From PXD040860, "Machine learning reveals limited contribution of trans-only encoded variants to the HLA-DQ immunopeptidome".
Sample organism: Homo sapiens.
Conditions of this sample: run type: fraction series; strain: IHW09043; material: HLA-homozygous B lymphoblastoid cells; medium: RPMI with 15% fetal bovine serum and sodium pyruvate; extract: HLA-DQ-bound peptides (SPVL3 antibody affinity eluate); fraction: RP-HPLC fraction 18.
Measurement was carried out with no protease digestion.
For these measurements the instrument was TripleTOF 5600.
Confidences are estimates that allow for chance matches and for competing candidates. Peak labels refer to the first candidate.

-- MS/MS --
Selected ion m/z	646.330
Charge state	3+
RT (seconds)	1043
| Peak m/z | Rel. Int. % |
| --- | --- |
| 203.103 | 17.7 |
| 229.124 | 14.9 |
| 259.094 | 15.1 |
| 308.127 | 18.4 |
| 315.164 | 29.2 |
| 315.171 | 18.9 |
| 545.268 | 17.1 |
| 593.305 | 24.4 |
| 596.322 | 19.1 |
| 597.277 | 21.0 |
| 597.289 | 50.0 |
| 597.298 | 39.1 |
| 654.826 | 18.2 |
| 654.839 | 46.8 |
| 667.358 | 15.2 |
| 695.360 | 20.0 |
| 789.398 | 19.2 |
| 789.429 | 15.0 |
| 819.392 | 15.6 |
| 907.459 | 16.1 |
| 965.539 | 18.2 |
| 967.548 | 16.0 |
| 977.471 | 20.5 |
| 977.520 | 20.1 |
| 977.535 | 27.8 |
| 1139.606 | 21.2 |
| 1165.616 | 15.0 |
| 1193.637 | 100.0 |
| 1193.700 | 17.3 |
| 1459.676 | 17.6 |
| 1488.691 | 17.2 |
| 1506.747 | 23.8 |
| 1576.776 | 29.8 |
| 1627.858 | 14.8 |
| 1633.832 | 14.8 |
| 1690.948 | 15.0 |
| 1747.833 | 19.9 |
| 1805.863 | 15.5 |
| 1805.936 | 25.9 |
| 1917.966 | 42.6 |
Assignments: y17 at 1627.858, b13^2 at 654.826, b15 at 1506.747, b16^2 at 789.398, b19 at 1805.863
Best hit: DPPRDSKGLAAAEPTANGGL (prob. 90%)
PTMs: none; Elemental formula: C81H133N25O30; Protein: Neutral amino acid transporter B(0) (SLC1A5, Q15758); Protein positions: 4-23; Taxon: Homo sapiens